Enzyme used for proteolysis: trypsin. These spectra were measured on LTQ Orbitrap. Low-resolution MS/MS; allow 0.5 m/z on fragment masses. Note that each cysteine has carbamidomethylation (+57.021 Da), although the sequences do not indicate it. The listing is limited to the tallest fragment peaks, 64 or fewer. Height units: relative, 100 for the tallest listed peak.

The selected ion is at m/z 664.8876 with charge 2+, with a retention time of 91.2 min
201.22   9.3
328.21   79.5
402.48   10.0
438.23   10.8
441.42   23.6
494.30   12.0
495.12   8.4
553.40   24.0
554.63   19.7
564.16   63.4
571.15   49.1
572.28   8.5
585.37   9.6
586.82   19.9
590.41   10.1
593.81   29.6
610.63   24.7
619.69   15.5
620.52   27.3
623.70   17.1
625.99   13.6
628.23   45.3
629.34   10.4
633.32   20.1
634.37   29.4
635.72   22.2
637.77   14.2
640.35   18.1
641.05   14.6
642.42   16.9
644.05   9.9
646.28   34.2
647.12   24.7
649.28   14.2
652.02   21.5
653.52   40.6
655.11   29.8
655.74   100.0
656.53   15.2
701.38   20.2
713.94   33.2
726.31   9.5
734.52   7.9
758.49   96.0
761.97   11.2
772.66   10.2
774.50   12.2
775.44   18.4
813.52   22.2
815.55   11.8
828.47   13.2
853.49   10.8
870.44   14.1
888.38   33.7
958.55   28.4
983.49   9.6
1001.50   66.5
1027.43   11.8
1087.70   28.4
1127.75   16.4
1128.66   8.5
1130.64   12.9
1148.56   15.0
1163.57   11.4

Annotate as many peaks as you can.
328.21	y2
441.42	y3
701.38	y5
758.49	y6
958.55	y8
1087.70	y9
593.81	y10++
571.15	b6
628.23	b7
775.44	b8
888.38	b9
1001.50	b10
1148.56	b11
553.40	b6-H2O
870.44	b9-H2O
983.49	b10-H2O
1130.64	b11-H2O
655.74	prec-H2O++
572.28	b6 isotope
629.34	b7 isotope

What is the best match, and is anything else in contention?
AAVESLGFILFR(+6) 99%

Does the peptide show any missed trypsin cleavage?
None were missed.

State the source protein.
26S proteasome non-ATPase regulatory subunit 1 (Psmd1, Q3TXS7), residues 617 to 628.